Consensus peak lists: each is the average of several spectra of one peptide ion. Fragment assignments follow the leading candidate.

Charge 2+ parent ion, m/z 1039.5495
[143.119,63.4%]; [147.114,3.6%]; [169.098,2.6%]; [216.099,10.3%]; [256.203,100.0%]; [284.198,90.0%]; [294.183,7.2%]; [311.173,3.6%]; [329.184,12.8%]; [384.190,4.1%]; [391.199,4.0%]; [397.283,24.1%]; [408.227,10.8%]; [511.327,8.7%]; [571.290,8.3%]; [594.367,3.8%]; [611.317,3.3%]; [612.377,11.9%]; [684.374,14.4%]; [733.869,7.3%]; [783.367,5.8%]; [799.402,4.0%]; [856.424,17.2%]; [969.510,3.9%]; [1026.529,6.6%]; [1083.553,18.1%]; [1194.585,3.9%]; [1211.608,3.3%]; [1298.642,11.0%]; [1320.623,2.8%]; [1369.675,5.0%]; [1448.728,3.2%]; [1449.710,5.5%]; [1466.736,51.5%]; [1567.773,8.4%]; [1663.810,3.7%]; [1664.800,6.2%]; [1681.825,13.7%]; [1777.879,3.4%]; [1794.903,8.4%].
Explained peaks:
y1 +K	147.114
y2 +F	294.183
y3 +N	408.227
y4 +Y	571.290
y5 +L	684.374
y6 +D	799.402
y7 +G	856.424
y8 +I	969.510
y9 +G	1026.529
y10 +G	1083.553
y11 +Q	1211.608
y12 +S	1298.642
y13 +A	1369.675
y14 +P	1466.736
y14++	733.869
y15 +T	1567.773
y16 +N	1681.825
y17 +I	1794.903
b2 +[Carbamidomethyl]-IL	284.198
b3 +I	397.283
b4 +N	511.327
b5 +T	612.377
y3-NH3	391.199
y11-NH3	1194.585
y14-H2O	1448.728
y14-NH3	1449.710
y16-H2O	1663.810
y16-NH3	1664.800
y17-NH3	1777.879
b5-H2O	594.367
a1	143.119
a2	256.203
internal PA	169.098
internal NT	216.099
internal INT-H2O	311.173
internal INT	329.184
internal NTPA	384.190
Best hit: [Carbamidomethyl]-ILINTPASQGGIGDLYNFK, very high
PTMs: carbamidomethylation on the N-terminus

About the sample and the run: Organism: Escherichia coli. Dissociation method: HCD.